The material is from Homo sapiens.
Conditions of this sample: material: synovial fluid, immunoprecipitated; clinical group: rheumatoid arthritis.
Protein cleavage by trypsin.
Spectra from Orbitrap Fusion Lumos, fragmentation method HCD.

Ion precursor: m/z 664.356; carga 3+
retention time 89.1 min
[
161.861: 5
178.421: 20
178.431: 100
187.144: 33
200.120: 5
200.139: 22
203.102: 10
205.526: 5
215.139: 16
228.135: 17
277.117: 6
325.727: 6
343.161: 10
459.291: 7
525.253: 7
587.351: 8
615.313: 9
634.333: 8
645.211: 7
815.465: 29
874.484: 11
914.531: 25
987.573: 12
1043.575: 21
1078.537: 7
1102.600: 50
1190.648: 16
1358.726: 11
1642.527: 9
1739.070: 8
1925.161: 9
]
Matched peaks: 459.291 (y4) | 587.351 (y5) | 815.465 (y7) | 914.531 (y8) | 1043.575 (y9) | 1190.648 (y10) | 1358.726 (y12) | 215.139 (b2) | 615.313 (b6-H2O) | 187.144 (a2)
Rank 1: TILGTM(+15.99)PAFEVS(+27.99)LQALQK
Chance of being right: 0.40
Measured neutral mass: 1990.046 Da